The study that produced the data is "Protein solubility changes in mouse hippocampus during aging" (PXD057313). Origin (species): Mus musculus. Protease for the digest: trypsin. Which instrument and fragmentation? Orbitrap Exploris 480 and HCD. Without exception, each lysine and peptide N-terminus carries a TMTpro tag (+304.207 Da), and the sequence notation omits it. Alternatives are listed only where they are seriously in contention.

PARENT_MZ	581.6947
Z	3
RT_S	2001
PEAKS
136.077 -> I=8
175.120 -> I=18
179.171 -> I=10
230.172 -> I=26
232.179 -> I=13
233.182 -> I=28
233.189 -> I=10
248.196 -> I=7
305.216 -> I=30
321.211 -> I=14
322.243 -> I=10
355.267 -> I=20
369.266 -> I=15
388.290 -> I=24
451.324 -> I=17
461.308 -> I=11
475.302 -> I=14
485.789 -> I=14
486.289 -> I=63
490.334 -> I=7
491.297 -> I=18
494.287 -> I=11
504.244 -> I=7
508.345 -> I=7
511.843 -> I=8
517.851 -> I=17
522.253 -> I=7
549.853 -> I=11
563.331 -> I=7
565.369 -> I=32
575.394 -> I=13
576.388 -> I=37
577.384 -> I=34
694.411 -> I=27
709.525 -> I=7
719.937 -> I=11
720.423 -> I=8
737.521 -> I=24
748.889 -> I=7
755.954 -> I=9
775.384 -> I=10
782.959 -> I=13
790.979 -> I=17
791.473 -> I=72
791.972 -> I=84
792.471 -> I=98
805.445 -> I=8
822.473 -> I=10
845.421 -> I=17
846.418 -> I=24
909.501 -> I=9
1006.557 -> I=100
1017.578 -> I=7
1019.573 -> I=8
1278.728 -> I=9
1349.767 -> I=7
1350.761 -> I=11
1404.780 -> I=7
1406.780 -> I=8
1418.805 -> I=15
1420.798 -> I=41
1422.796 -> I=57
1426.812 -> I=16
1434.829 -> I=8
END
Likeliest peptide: KPSQEGGK, probability 0.99
Molecular formula: C58[13C]21H134N14[15N]6O22; Mass error: +6.6 ppm; Matched intensity: 23%; From protein: Nucleolar transcription factor 1 (Ubtf, P25976); Position in protein: 394-401; Species: Mus musculus; Measured neutral mass: 1742.062 Da; Stretches of unproven order: none
What each peak is: y1 451.324 | y2 508.345 | y3 565.369 | y4 694.411 | y5 822.473 | y6 909.501 | y7 1006.557 | b1 737.521 | b1(2+) 369.266 | b3(2+) 461.308 | y2-H2O 490.334 | y5-NH3 805.445 | a1 709.525 | cleaved tag 305.216